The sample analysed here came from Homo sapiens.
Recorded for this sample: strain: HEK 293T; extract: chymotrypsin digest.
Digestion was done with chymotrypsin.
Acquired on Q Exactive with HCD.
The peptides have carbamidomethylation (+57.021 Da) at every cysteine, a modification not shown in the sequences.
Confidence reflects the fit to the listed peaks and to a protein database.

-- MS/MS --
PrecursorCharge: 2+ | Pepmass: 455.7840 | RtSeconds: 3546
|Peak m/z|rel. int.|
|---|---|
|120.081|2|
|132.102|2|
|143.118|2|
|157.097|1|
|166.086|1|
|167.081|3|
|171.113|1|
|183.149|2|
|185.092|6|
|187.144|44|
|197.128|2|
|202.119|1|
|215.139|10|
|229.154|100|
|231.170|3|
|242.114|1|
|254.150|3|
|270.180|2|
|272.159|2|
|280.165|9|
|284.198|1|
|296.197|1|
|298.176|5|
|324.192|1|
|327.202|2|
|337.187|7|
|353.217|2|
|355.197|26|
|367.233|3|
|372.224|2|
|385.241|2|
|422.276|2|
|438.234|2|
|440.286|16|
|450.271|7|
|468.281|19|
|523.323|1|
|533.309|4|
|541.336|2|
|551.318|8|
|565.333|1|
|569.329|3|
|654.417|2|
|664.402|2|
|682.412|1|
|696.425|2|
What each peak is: 229.154 [y2 +LP], 185.092 [b2 +PS], 298.176 [b3 +L], 355.197 [b4 +G], 468.281 [b5 +I], 569.329 [b6 +T], 682.412 [b7 +L], 167.081 [b2-H2O], 280.165 [b3-H2O], 337.187 [b4-H2O], 450.271 [b5-H2O], 551.318 [b6-H2O], 664.402 [b7-H2O], 157.097 [a2], 270.180 [a3], 327.202 [a4], 440.286 [a5], 541.336 [a6], 654.417 [a7], 143.118 [int(LG-CO)], 171.113 [int(LG)], 187.144 [int(IT-CO)], 197.128 [int(IT-H2O)], 215.139 [int(IT)], 254.150 [int(GIT-H2O)], 272.159 [int(GIT)], 284.198 [int(LGI)], 385.241 [int(LGIT)]
Sequences that fit:
1. PSLGITLLP 90%
Mods: none; Chemical formula: C43H75N9O12; Calculated monoisotopic mass: 909.5535 Da; Mass error: -0.1 ppm; Matched intensity: 89%; Observed mass: 909.553 Da; Order not fixed by the main ion series: P1-S2, L8-P9